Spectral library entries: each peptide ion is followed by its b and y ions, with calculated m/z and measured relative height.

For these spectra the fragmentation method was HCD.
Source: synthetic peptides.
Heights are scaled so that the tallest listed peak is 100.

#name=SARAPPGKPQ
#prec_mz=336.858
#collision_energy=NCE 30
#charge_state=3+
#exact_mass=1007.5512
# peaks
	147.076(8) "y1"
	158.092(6) "b3++"
	159.076(2) "b2"
	193.611(11) "b4++"
	242.137(24) "b5++"
	244.129(100) "y2"
	263.653(3) "y5++"
	290.664(1) "b6++"
	312.179(2) "y6++"
	315.178(51) "b3"
	319.174(1) "b7++"
	372.224(5) "y3"
	386.215(75) "b4"
	425.748(1) "y8++"
	429.246(16) "y4"
	431.748(1) "b9++"
	461.267(2) "y9++"
	483.267(2) "b5"
	526.298(28) "y5"
	623.351(1) "y6"
	637.342(1) "b7"
	765.437(1) "b8"

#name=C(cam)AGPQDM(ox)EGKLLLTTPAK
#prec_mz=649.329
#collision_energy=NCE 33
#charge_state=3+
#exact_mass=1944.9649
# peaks
	147.113(36) "y1"
	218.150(13) "y2"
	232.075(48) "b2"
	289.096(38) "b3"
	315.203(100) "y3"
	416.250(23) "y4"
	517.298(27) "y5"
	629.235(6) "b6"
	630.382(32) "y6"
	659.376(8) "y12++"
	716.889(15) "y13++"
	743.466(22) "y7"
	780.919(6) "y14++"
	829.445(23) "y15++"
	856.550(24) "y8"
	857.956(44) "y16++"
	893.474(12) "y17++"
	1041.667(13) "y10"
	1170.709(3) "y11"

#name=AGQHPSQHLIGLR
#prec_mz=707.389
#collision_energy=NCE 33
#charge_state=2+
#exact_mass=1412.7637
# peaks
	129.066(2) "b2"
	175.119(7) "y1"
	257.124(4) "b3"
	288.203(1) "y2"
	345.224(8) "y3"
	354.729(1) "y6++"
	394.183(28) "b4"
	422.196(1) "b8++"
	458.309(6) "y4"
	462.275(1) "y8++"
	478.738(1) "b9++"
	491.236(1) "b5"
	510.801(14) "y9++"
	563.791(1) "b11++"
	571.393(5) "y5"
	578.268(1) "b6"
	579.331(16) "y10++"
	643.360(2) "y11++"
	671.871(4) "y12++"
	706.327(2) "b7"
	708.452(7) "y6"
	836.510(3) "y7"
	843.386(2) "b8"
	923.542(10) "y8"
	956.470(3) "b9"
	1020.595(100) "y9"
	1069.554(3) "b10"
	1157.654(5) "y10"
	1239.659(1) "b12"

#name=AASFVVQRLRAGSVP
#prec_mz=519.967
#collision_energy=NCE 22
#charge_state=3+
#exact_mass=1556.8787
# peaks
	116.071(35) "y1"
	143.081(7) "b2"
	215.139(1) "y2"
	230.114(1) "b3"
	377.182(1) "b4"
	428.262(1) "y8++"
	476.250(1) "b5"
	492.291(1) "y9++"
	541.825(2) "y10++"
	591.359(5) "y11++"
	628.865(1) "b12++"
	664.893(7) "y12++"
	672.381(7) "b13++"
	699.415(1) "y7"
	708.410(54) "y13++"
	721.915(100) "b14++"
	743.928(4) "y14++"

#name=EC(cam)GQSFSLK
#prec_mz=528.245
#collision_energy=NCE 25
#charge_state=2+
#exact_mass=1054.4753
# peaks
	147.113(22) "y1"
	260.197(11) "y2"
	290.081(13) "b2"
	347.229(37) "y3"
	355.198(1) "y6++"
	383.708(1) "y7++"
	463.724(19) "y8++"
	494.297(21) "y4"
	581.329(77) "y5"
	709.388(12) "y6"
	766.409(100) "y7"
	926.440(4) "y8"

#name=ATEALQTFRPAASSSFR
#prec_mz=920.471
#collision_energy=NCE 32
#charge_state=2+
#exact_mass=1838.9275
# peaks
	173.092(18) "b2"
	175.119(74) "y1"
	302.135(36) "b3"
	322.187(11) "y2"
	373.172(54) "b4"
	486.256(19) "b5"
	496.251(10) "y4"
	563.294(16) "y10++"
	583.283(15) "y5"
	613.817(9) "y11++"
	614.314(15) "b6"
	654.321(9) "y6"
	734.389(12) "y13++"
	769.907(100) "y14++"
	822.410(100) "y8"
	834.429(10) "y15++"
	1018.532(32) "b9"
	1665.823(15) "b16"

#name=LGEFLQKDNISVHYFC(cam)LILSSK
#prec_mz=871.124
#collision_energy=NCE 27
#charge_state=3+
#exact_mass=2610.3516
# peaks
	147.113(40) "y1"
	234.145(27) "y2"
	321.177(46) "y3"
	447.224(34) "b4"
	634.329(100) "y10++"
	727.379(33) "y12++"
	741.391(57) "b13++"
	822.923(25) "b14++"
	840.943(26) "y14++"
	962.503(54) "y16++"
	967.528(53) "y8"
	976.472(41) "b16++"
	1026.533(52) "y17++"
	1033.014(28) "b17++"
	1083.075(40) "y18++"
	1130.591(89) "y9"
	1267.650(33) "y10"
	1344.716(31) "b12"

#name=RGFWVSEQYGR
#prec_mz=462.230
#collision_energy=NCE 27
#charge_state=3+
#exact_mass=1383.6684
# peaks
	175.119(4) "y1"
	198.106(1) "y3++"
	214.130(1) "b2"
	232.140(16) "y2"
	262.135(2) "y4++"
	274.142(13) "b4++"
	323.677(2) "b5++"
	326.656(1) "y5++"
	361.198(10) "b3"
	367.193(5) "b6++"
	370.172(4) "y6++"
	395.204(37) "y3"
	419.706(1) "y7++"
	523.262(55) "y4"
	547.278(100) "b4"
	577.275(1) "b9++"
	646.346(42) "b5"
	652.305(29) "y5"
	733.378(11) "b6"
	739.337(87) "y6"
	838.405(4) "y7"
	862.421(6) "b7"
	990.479(2) "b8"

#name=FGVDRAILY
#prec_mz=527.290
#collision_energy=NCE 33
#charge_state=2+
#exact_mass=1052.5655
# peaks
	182.081(62) "y1"
	205.097(12) "b2"
	295.165(30) "y2"
	323.669(5) "b6++"
	380.211(3) "b7++"
	575.294(9) "b5"
	635.388(5) "y5"
	646.331(31) "b6"
	750.414(23) "y6"
	759.415(100) "b7"
	849.483(19) "y7"
	872.499(48) "b8"
	906.504(51) "y8"

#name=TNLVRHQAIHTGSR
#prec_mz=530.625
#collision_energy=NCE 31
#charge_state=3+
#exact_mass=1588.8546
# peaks
	175.119(21) "y1"
	216.098(46) "b2"
	279.143(46) "y5++"
	420.220(54) "y4"
	425.238(43) "b7++"
	460.757(82) "b8++"
	517.299(24) "b9++"
	557.279(68) "y5"
	581.813(25) "y10++"
	631.347(64) "y11++"
	636.352(9) "b11++"
	670.363(24) "y6"
	687.889(100) "y12++"
	721.410(24) "b6"
	741.400(23) "y7"
	744.911(25) "y13++"
	920.506(13) "b8"
	1033.590(19) "b9"

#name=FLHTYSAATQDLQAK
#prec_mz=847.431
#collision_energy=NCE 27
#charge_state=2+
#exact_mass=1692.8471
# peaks
	147.113(8) "y1"
	218.150(13) "y2"
	261.160(2) "b2"
	346.208(9) "y3"
	398.219(47) "b3"
	459.293(14) "y4"
	499.266(20) "b4"
	560.775(1) "b10++"
	574.320(4) "y5"
	618.288(7) "b11++"
	662.330(12) "b5"
	674.830(2) "b12++"
	702.378(5) "y6"
	717.355(100) "y13++"
	738.859(2) "b13++"
	749.362(7) "b6"
	773.897(6) "y14++"
	774.378(9) "b14++"
	803.426(15) "y7"
	820.399(7) "b7"
	874.463(17) "y8"
	891.436(9) "b8"
	945.500(16) "y9"
	992.484(3) "b9"
	1032.532(39) "y10"
	1120.542(2) "b10"
	1195.595(41) "y11"
	1235.569(10) "b11"
	1296.643(46) "y12"
	1348.653(6) "b12"
	1433.702(5) "y13"
	1476.712(5) "b13"
	1547.749(2) "b14"

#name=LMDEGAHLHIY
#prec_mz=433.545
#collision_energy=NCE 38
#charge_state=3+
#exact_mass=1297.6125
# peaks
	182.081(100) "y1"
	245.132(14) "b2"
	295.165(56) "y2"
	341.687(14) "y5++"
	360.159(6) "b3"
	377.206(5) "y6++"
	405.716(15) "y7++"
	432.224(97) "y3"
	470.238(4) "y8++"
	527.751(8) "y9++"
	545.308(23) "y4"
	682.367(18) "y5"
	753.404(5) "y6"
	754.319(43) "b7"
	810.426(19) "y7"
	867.403(2) "b8"
	939.468(7) "y8"
	1054.495(15) "y9"

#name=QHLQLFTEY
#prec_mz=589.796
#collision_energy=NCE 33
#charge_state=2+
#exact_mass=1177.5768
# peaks
	182.081(100) "y1"
	254.137(1) "b4++"
	266.125(20) "b2"
	310.679(2) "b5++"
	311.124(9) "y2"
	379.209(36) "b3"
	384.214(2) "b6++"
	412.171(7) "y3"
	434.737(2) "b7++"
	507.267(32) "b4"
	559.240(2) "y4"
	620.352(61) "b5"
	767.420(39) "b6"
	868.468(16) "b7"
	997.510(15) "b8"

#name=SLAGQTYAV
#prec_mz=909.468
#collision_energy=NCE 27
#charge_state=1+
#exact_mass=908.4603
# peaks
	189.123(7) "y2"
	201.123(27) "b2"
	272.160(31) "b3"
	329.182(17) "b4"
	453.234(19) "y4"
	457.241(61) "b5"
	558.288(100) "b6"
	581.293(13) "y5"
	638.314(15) "y6"
	709.352(21) "y7"
	721.352(54) "b7"
	792.389(64) "b8"
	822.436(2) "y8"